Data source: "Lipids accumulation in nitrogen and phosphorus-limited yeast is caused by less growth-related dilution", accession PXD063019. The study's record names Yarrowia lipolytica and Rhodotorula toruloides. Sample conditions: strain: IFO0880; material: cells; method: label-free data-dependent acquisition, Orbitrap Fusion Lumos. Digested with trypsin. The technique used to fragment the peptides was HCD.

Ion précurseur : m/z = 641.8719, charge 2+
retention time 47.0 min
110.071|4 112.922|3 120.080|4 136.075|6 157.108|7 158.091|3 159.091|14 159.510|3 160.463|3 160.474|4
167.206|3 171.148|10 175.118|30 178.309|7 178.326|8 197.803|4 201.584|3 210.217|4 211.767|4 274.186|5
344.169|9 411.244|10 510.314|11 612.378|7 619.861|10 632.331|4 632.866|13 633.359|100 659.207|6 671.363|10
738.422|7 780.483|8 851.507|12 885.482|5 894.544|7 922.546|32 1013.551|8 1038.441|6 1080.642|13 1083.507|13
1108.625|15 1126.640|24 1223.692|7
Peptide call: RLQTLPAAAWR (99%)
Chemical formula: C58H95N19O14 | Error: -1.0 ppm | Intensity explained: 64% | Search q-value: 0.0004 | Observed mass: 1281.729 Da | Order not fixed by the main ion series: T4-L5, P6-A7
Annotated peaks: y1-H2O+ at 157.108; y1-NH3+ at 158.091; immonium W at 159.091; y1+ at 175.118; y2-NH3+ at 344.169; b5+ at 612.378; precursor-H2O++ at 632.866; precursor-NH3++ at 633.359; y6+ at 671.363; b7+ at 780.483; b8+ at 851.507; y8+ at 885.482; b9+ at 922.546; y9+ at 1013.551; b10+ at 1108.625; y10+ at 1126.640